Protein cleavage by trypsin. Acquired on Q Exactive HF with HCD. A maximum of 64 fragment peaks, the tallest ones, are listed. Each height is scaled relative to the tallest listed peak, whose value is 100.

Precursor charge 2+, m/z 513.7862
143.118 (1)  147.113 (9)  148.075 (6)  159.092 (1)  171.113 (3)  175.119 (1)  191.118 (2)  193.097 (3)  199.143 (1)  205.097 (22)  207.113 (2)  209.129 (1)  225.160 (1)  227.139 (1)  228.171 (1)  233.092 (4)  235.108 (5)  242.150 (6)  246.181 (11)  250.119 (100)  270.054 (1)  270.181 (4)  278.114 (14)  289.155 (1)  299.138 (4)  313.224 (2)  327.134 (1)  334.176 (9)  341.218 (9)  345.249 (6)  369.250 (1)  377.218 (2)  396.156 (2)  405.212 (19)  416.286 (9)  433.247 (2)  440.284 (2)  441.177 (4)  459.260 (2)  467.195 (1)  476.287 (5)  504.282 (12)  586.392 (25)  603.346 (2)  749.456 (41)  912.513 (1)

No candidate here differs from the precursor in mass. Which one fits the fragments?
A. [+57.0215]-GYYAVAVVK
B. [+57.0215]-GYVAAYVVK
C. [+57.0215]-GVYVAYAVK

A, peptide [+57.0215]-GYYAVAVVK. A count of matched b and y ions gives 9 for A, 6 for B and 3 for C.

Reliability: 85%
Annotation:
143.12 int. AV-CO
147.11 y1
171.11 int. AV
199.14 int. VV
207.11 int. YA-CO
228.17 y2-H2O
235.11 int. YA
242.15 int. AVA
246.18 y2
250.12 a2
270.18 int. VAV
278.11 b2
299.14 int. YY-CO
327.13 int. YY
334.18 int. YAV
341.22 int. AVAV
345.25 y3
369.25 int. VAVV
405.21 int. YAVA
416.29 y4
441.18 b3
586.39 y6
749.46 y7
912.51 y8